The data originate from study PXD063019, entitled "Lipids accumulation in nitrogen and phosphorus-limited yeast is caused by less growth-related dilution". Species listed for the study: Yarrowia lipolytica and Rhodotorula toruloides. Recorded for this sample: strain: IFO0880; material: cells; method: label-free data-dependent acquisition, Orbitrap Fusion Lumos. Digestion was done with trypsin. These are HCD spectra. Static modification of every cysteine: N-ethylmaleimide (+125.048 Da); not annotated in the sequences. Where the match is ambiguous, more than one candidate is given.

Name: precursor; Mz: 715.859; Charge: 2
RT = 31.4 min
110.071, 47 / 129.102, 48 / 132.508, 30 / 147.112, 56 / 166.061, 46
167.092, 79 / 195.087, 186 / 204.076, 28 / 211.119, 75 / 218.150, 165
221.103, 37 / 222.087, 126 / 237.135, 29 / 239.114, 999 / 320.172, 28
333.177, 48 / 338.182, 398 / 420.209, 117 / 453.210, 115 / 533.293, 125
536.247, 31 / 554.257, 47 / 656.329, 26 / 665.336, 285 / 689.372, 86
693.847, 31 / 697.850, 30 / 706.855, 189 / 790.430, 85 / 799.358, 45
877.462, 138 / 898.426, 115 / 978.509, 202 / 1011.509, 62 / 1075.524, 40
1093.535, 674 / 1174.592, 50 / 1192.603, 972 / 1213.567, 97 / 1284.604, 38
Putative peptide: THVDTSTGVLSDAK
Conf.: 0.99
Molecular formula: C59H99N17O24; Intensity explained: 89%; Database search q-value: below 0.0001; Precursor neutral mass: 1429.703 Da; Peptide ends: one end was not made by the enzyme; Residues the ladder does not order: T7-G8
Assignments: 110.07 = Imm-H, 129.10 = y1-H2O, 147.11 = y1, 211.12 = a2, 218.15 = y2, 221.10 = b2-H2O, 237.14 = int(HV), 239.11 = b2, 320.17 = b3-H2O, 333.18 = y3, 338.18 = b3, 420.21 = y4, 453.21 = b4, 533.29 = y5, 536.25 = b5-H2O, 554.26 = b5, 656.33 = y13-H2O^2, 665.34 = y13^2, 706.86 = precursor-H2O^2, 790.43 = y8, 799.36 = b8, 877.46 = y9, 898.43 = b9, 978.51 = y10, 1011.51 = b10, 1075.52 = y11-H2O, 1093.54 = y11, 1174.59 = y12-H2O, 1192.60 = y12, 1213.57 = b12, 1284.60 = b13